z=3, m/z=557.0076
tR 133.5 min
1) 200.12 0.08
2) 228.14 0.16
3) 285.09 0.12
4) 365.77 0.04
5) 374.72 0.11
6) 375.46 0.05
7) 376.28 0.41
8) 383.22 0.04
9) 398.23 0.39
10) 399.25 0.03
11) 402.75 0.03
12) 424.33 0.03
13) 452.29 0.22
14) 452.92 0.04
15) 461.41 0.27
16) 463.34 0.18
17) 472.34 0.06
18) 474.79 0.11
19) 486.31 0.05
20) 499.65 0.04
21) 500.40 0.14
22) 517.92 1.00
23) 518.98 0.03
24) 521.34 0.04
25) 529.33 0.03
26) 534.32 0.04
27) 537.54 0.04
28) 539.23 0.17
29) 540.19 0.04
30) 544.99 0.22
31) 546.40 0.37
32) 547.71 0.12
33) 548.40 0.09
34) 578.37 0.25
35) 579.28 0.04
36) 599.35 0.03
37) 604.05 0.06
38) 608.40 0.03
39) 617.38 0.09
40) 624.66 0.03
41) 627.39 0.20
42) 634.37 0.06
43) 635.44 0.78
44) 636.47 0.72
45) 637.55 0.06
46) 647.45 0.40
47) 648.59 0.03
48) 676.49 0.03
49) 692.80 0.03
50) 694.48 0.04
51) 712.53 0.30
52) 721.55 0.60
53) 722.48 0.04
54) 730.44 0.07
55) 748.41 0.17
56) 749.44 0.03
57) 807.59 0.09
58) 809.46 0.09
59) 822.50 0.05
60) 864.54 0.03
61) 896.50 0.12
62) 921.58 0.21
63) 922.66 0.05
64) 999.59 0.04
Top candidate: NLGIPIITVLGDSK(+229.16) (99%)
Elemental formula: C73[13C]4H134N17[15N]O22; Precursor error: -0.9 ppm; Cleavages seen: 11 of 13; Protein match: Cytoskeleton-associated protein 5 (CKAP5, Q14008); Position in protein: 941-954; Organism: Homo sapiens; Precursor neutral mass: 1668.001 Da; Stretches of unproven order: N1-L2, P5-I6
Identified fragments: 517.92: b10++ | 635.44: y4+ | 721.55: y12++ or b7+ | 376.28: y1+ | 647.45: b13++ | 398.23: b4+ | 546.40: b11++ | 712.53: y12-H2O++ | 461.41: b9++ | 578.37: y3+ | 452.29: b9-H2O++ | 921.58: b9+ | 627.39: y10-H2O++ | 463.34: y2+ | 748.41: y5+ | 228.14: b2+ | 285.09: b3+ | 474.79: y7++ | 374.72: y5++ | 617.38: y4-H2O+ | 200.12: a2+ | 730.44: y5-H2O+ | 604.05: b12++ | 922.66: b9+ M+1 | 822.50: b8+ | 579.28: y3+ M+1 | 608.40: b6+ | 424.33: y6++ | 399.25: b4+ M+1 | 749.44: y5+ M+1 | 402.75: b8-H2O++

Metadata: Sample origin: Homo sapiens. Sample conditions: fraction: 17. Proteins were subjected to digestion with trypsin. The fragmentation method was CID, and the measurements were made on Orbitrap Fusion Lumos. Fragments were measured at unit resolution, so match them within 0.5 m/z.